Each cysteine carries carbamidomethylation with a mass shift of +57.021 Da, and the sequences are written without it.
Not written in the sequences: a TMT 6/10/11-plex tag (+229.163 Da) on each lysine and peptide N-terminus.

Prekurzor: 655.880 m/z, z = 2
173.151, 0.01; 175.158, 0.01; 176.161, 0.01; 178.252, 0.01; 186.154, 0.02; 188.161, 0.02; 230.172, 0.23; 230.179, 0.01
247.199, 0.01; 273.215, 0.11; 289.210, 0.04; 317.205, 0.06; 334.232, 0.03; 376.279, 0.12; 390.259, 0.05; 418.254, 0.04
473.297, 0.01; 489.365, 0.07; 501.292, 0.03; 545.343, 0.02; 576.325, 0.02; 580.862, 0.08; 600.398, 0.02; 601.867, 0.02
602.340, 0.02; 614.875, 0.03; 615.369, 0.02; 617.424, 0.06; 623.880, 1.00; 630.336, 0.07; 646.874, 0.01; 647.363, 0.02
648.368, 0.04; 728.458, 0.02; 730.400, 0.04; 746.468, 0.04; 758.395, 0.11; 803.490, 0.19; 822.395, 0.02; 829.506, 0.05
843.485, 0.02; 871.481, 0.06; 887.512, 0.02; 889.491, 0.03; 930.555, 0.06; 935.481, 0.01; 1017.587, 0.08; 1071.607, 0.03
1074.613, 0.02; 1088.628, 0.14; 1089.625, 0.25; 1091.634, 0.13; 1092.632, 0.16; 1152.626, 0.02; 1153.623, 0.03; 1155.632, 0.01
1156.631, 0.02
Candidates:
1) STM(ox)EQLK: 0.90
Modified residues: oxidation on M3; Formula: C50[13C]8H101N11[15N]2O18S; Calculated monoisotopic mass: 1309.7317 Da; From protein: Radical SAM domain protein (Dhaf_4178, B8FTU4); Position in protein: 316-322; Species: Desulfitobacterium hafniense; Order not fixed by the main ion series: none
Peak labels: 230.172: whole tag, 289.210: a1, 317.205: b1, 376.279: y1, 390.259: a2, 418.254: b2, 489.365: y2, 501.292: b3-CH4SO, 600.398: y3-NH3, 617.424: y3, 623.880: prec-CH4SO²⁺, 630.336: b4-CH4SO, 646.874: prec-H2O²⁺, 647.363: prec-NH3²⁺, 728.458: y4-H2O, 746.468: y4, 758.395: b5-CH4SO, 822.395: b5, 829.506: y5-CH4SO, 871.481: b6-CH4SO, 930.555: y6-CH4SO, 935.481: b6

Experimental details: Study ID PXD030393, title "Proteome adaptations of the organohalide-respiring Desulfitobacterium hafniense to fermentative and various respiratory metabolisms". Organism of origin: Desulfitobacterium hafniense DCB-2. Experimental condition: strain: DCB-2; material: cells; extract: OFF-Gel peptide fraction; fraction: 06. enzyme=trypsin. MS instrument: Orbitrap Fusion Lumos | fragmentation: HCD.